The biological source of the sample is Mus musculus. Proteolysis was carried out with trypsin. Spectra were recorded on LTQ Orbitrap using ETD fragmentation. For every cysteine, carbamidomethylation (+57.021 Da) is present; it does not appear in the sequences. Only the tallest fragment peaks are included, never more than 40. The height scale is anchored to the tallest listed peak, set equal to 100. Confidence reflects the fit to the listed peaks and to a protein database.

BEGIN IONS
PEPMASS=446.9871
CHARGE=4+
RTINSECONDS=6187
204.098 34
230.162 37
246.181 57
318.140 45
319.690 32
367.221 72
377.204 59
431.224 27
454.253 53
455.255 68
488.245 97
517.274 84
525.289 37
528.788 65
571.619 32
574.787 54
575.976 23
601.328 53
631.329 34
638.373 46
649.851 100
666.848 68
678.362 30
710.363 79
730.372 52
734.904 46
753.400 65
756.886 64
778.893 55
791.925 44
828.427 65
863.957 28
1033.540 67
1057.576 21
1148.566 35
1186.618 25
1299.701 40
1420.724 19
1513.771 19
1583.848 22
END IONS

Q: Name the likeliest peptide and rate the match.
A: GENLGLEFRDIASHVK 99%

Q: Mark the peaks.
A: 649.851 z11^2+ | 488.245 c5 | 517.274 c9^2+ | 710.363 c13^2+ | 367.221 z3 | 455.255 z8^2+ | 666.848 c12^2+ | 1033.540 c9 | 528.788 z9^2+ | 828.427 c15^2+ | 753.400 z7 | 377.204 z7^2+ | 246.181 y2 | 778.893 c14^2+ | 574.787 c10^2+ | 601.328 c6 | 454.253 z4 | 730.372 c7 | 734.904 z13^2+ | 638.373 z6 | 318.140 c3 | 791.925 z14^2+ | 1299.701 z11+H | 525.289 z5 | 230.162 z2 | 1148.566 c10 | 204.098 c2 | 631.329 c11^2+ | 319.690 z6^2+ | 678.362 z12^2+ | 431.224 c4 | 1186.618 z10+H | 1583.848 z14+H | 1057.576 z9+H

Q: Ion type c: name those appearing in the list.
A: c2, c3, c4, c5, c6, c7, c9, c10, c11, c12, c13, c14 and c15.

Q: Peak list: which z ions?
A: z2, z3, z4, z5, z6, z7, z8, z9, z11, z12, z13 and z14.

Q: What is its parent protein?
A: Plexin-A4 (Plxna4, Q80UG2), residues 879 to 894.